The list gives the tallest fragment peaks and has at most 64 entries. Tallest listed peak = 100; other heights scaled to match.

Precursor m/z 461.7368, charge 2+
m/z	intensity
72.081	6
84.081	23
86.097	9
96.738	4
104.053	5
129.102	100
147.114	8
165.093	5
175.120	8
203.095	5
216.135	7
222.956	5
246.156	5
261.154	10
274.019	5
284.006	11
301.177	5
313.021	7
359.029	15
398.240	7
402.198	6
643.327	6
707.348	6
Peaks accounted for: y1 +K (147.114), y2 +N (261.154), y6 (707.348), b2 +SK (216.135), b4 +AD (402.198), y1-H2O (129.102), immonium K-NH3 (84.081), immonium L/I (86.097), immonium M (104.053)
Sequence: SKADM[Oxidation]LNK, 99%
PTMs: oxidation on M5
Monoisotopic mass: 921.4590 Da
Mass error: +0.1 ppm
Bonds covered: 4 of 7
From protein: Aminopeptidase PepS (pepS, A0A0H2ZQA9)
Organism: Streptococcus pneumoniae
Order not shown by the fragments: S1-K2, A3-D4, M5-L6

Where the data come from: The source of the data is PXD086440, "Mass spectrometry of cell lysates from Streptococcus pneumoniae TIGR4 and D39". The study's record names Streptococcus pneumoniae TIGR4 and Streptococcus pneumoniae D39. Conditions of this sample: strain: D39; genotype: wild type; material: cell lysate; extract: size-exclusion fractions 4-5, >10 kDa, SDS-PAGE band. Digestion: trypsin. Mass spectrometer: Q Exactive HF.